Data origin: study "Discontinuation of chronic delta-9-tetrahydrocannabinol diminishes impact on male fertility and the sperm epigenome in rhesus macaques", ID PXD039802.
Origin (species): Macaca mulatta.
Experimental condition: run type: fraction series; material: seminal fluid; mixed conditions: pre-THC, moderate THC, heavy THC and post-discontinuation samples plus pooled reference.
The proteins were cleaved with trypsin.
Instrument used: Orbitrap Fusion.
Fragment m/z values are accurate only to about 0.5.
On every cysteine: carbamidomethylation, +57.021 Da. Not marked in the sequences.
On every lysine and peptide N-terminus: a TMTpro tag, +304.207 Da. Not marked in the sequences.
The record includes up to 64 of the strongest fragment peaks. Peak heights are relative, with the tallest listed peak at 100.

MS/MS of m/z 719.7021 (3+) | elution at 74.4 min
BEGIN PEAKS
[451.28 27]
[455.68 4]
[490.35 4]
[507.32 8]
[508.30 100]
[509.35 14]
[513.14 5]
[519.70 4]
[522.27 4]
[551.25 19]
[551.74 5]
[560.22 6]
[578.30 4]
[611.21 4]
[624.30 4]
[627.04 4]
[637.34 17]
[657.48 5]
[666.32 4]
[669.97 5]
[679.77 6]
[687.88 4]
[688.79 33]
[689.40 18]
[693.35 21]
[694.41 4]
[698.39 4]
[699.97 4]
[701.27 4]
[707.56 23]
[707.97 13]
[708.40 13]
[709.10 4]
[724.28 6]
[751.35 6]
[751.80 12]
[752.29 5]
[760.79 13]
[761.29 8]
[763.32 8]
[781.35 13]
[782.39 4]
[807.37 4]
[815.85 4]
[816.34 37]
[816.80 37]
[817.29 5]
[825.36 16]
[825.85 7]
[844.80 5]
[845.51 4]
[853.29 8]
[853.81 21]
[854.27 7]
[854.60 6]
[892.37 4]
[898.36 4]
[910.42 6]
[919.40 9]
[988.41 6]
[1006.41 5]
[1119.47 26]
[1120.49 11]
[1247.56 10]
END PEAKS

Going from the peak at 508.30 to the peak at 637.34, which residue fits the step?
The gap amounts to 129.04; the matching residue is glutamate (E) at residue mass 129.04.

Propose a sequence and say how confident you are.
SWDPESLQEGSEGK, very high

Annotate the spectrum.
y1 451.28
y6²⁺ 455.68
y2 508.30
y2 isotope 509.35
y7²⁺ 519.70
b7-H2O²⁺ 551.25
b2 578.30
b8²⁺ 624.30
y3 637.34
b9²⁺ 688.79
b3 693.35
b3 isotope 694.41
b11-H2O²⁺ 751.80
b11²⁺ 760.79
y5 781.35
y5 isotope 782.39
b12-H2O²⁺ 816.34
b12²⁺ 825.36
b13²⁺ 853.81
y6 910.42
b5 919.40
b6-H2O 988.41
b6 1006.41
b7 1119.47
b7 isotope 1120.49
b8 1247.56

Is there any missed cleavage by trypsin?
None.

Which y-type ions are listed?
y1, y2, y3, y5, y6 and y7.